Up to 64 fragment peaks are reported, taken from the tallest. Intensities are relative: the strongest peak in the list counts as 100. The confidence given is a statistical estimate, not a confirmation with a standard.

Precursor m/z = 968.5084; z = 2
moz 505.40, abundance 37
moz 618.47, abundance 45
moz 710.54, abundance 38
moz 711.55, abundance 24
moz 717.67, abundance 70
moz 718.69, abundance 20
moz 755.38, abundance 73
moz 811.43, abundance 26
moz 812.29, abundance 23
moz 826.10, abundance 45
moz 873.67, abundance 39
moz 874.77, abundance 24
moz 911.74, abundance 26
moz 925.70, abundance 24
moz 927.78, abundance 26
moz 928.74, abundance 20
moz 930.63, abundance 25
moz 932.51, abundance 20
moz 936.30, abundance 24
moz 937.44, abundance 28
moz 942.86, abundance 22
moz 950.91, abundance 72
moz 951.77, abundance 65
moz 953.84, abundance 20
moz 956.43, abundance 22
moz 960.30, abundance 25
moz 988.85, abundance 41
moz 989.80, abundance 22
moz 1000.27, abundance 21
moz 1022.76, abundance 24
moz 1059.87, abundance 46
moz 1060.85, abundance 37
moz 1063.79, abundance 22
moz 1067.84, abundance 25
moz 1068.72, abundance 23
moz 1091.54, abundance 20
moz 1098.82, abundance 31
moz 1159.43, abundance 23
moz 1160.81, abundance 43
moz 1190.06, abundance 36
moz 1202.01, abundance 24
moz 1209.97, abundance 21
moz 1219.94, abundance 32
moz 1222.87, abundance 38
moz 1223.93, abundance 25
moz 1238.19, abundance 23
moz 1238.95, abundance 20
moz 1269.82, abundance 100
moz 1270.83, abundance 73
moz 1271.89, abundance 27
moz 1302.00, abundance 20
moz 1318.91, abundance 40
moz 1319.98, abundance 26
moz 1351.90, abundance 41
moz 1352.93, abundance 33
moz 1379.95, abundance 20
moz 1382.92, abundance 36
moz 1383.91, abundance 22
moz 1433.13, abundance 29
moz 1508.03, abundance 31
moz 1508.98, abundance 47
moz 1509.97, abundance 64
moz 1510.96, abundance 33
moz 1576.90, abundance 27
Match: TTIIGVEYADGVVLGADSR [firm, 99%]
Mods: none
Calculated mass: 1934.9949 Da
Precursor error: +3.8 ppm
Backbone bonds with an ion: 9 of 18
Observed mass: 1935.002 Da
Peptide ends: one end was not made by the enzyme
Residues the ladder does not order: T1-I4, G5-V6, G11-V12, G15-R19
Fragment ions: 505.40 y5, 618.47 y6, 717.67 y7, 718.69 y7 isotope, 873.67 y9, 874.77 y9 isotope, 930.63 b9-H2O, 988.85 y10, 989.80 y10 isotope, 1059.87 y11, 1060.85 y11 isotope, 1063.79 b10, 1219.94 b12, 1222.87 y12, 1223.93 y12 isotope, 1318.91 b13, 1319.98 b13 isotope, 1351.90 y13, 1352.93 y13 isotope, 1508.03 y15

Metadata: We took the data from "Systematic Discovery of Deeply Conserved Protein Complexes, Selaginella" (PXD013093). The origin of the sample is Selaginella moellendorffii. Sample details: run type: fraction series; material: green tissue; extract: native protein extract, size exclusion chromatography; fraction: SEC fraction 06. Digestion of the proteins employed trypsin. MS instrument: Orbitrap Fusion Lumos. Fragment tolerance: 0.5 m/z.